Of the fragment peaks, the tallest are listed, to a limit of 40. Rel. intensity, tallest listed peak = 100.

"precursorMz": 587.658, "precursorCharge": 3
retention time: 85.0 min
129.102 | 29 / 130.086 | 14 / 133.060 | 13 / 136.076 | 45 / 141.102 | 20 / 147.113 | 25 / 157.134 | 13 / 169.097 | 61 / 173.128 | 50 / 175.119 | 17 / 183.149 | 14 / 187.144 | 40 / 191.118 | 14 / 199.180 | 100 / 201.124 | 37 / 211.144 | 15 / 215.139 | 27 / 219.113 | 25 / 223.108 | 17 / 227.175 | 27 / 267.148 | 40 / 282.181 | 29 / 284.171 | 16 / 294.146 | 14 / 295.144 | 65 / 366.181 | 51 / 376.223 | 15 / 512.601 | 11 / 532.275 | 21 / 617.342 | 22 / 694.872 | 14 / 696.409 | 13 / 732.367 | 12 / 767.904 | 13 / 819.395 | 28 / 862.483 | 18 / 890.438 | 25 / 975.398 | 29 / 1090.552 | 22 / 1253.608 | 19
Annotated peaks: {"y1-H2O": 129.102, "y1-NH3": 130.086, "immonium Y": 136.076, "y1": 147.113, "a2": 199.180, "b2": 227.175, "y2-NH3": 267.148, "internal IPA": 282.181, "y2": 284.171, "internal PAIYS": 532.275, "y5": 617.342, "y6": 732.367, "y14++": 767.904, "y7": 819.395, "y8": 890.438, "y10": 1090.552, "y11": 1253.608}
Leading candidate: LIPAIYSLASDGYLHK
ID confidence: 0.99
Explained intensity: 45%
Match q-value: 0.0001
Precursor neutral mass: 1759.952 Da
Order not shown by the fragments: P3-I5, S7-L8, G12-L14

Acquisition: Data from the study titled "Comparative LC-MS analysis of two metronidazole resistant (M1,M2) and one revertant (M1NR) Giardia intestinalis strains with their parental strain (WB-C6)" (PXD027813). Sample origin: Giardia lamblia ATCC 50803. Sample details: material: trophozoite cells; medium: TYI-S-33; strain: WB-C6; genotype: parental, metronidazole sensitive. Digestion protease: trypsin. MS2 spectra: HCD, acquired on Q Exactive Plus.